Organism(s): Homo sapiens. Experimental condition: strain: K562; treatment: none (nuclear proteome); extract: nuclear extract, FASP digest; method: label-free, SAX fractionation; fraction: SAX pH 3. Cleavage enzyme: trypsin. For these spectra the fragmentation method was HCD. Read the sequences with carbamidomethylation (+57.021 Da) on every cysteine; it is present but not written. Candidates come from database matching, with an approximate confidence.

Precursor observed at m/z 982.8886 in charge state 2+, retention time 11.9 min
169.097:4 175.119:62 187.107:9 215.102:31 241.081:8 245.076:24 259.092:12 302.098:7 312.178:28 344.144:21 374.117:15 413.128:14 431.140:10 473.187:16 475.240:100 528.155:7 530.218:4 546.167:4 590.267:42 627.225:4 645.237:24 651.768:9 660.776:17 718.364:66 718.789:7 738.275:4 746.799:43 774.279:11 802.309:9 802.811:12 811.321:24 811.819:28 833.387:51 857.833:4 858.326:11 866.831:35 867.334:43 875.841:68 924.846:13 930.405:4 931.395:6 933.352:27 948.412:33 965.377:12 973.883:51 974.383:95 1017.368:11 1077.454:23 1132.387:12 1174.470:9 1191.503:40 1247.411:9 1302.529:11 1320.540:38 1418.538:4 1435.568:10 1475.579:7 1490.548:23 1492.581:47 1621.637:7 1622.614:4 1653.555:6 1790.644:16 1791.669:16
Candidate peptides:
* VDEEGDENEDDKDYHR (0.99)
Modified residues: none | Theoretical neutral mass: 1963.7668 Da | Error: -2.1 ppm | Intensity explained: 93% | Source protein: Polycomb group RING finger protein 5 (PCGF5, Q86SE9) | Residues: 119-134 | Organism: Homo sapiens
Fragment assignments:
y1: 175.119
y2: 312.178
y3: 475.240
y4: 590.267
y5: 718.364
y6: 833.387
y7: 948.412
y8: 1077.454
y9: 1191.503
y10: 1320.540
y10++: 660.776
y11: 1435.568
y12: 1492.581
y12++: 746.799
y13: 1621.637
y13++: 811.321
y14++: 875.841
y15++: 933.352
b2: 215.102
b3: 344.144
b4: 473.187
b6: 645.237
b7: 774.279
b9: 1017.368
b10: 1132.387
b11: 1247.411
b13: 1490.548
b15: 1790.644
y7-H2O: 930.405
y7-NH3: 931.395
y9-NH3: 1174.470
y10-H2O: 1302.529
y10-H2O++: 651.768
y11-NH3: 1418.538
y12-NH3: 1475.579
y12-NH3++: 738.275
y13-H2O++: 802.309
y13-NH3++: 802.811
y14-H2O++: 866.831
y14-NH3++: 867.334
y15-NH3++: 924.846
b6-H2O: 627.225
a2: 187.107
precursor-H2O++: 973.883
precursor-NH3++: 974.383
internal EE-H2O: 241.081
internal DE: 245.076
internal EE: 259.092
internal EGD: 302.098
internal DEE: 374.117
internal DEEG: 431.140
y13++ isotope: 811.819